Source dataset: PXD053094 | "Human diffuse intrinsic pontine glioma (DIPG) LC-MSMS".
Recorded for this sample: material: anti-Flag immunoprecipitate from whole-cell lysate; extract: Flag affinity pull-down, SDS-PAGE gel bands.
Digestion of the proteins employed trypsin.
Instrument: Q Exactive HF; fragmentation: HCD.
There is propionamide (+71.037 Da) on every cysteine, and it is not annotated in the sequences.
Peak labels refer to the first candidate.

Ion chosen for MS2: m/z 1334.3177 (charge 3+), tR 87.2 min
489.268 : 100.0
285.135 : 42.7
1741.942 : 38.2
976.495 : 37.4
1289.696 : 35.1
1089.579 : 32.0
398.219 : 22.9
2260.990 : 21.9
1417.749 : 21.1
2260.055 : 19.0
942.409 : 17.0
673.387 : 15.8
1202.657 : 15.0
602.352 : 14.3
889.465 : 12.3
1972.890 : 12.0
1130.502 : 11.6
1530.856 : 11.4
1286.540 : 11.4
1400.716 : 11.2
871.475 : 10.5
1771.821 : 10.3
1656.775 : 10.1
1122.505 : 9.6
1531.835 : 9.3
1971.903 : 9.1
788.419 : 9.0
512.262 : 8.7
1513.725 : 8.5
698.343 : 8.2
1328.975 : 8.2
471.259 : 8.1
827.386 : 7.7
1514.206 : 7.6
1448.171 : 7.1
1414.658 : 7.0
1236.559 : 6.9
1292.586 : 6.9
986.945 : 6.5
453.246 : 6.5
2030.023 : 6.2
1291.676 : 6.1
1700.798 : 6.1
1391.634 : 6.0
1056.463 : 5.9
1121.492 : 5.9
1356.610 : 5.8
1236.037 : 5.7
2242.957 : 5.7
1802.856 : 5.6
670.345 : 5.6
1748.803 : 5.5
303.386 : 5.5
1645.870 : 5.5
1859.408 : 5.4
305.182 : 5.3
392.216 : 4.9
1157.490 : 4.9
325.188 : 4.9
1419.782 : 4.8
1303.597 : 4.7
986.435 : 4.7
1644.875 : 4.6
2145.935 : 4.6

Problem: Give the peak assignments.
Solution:
285.135,b2
305.182,y3
325.188,internal PNL
392.216,y4
398.219,b3
453.246,internal PNLQ
471.259,y5-H2O
489.268,y5
512.262,b4
602.352,y6
670.345,a5
673.387,y7
698.343,b5
788.419,y8
827.386,b6
871.475,y17++
889.465,y9
942.409,b7
976.495,y10
986.435,b16++
986.945,b16++ 13C
1056.463,b8
1089.579,y11
1121.492,b19-H2O++
1130.502,b19++
1157.490,b9
1202.657,y12
1236.037,b21++
1286.540,b10
1289.696,y13
1292.586,b22++
1356.610,b23++
1391.634,b24-NH3++
1400.716,y14-NH3
1414.658,b11
1417.749,y14
1448.171,b25-NH3++
1530.856,y15
1644.875,y16
1645.870,y16 13C
1656.775,b13
1741.942,y17
1771.821,b14
1971.903,b16
1972.890,b16 13C
2030.023,y20
2145.935,b18
2242.957,b19-NH3

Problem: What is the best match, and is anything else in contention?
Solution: FHINWEDNTEKLEDAESSNPNLQSLLSTDALPSASK (prob. 0.99)

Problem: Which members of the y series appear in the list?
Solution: y3, y4, y5, y6, y7, y8, y9, y10, y11, y12, y13, y14, y15, y16, y17 and y20.

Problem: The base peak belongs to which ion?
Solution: m/z 489.268 corresponds to y5, i.e. the last 5 residues (PSASK), charge 1+.

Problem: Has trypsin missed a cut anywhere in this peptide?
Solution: It contains 1, located after K11.

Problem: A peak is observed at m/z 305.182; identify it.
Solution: m/z 305.182 is due to y3, that is, the last 3 residues (ASK), charge 1+.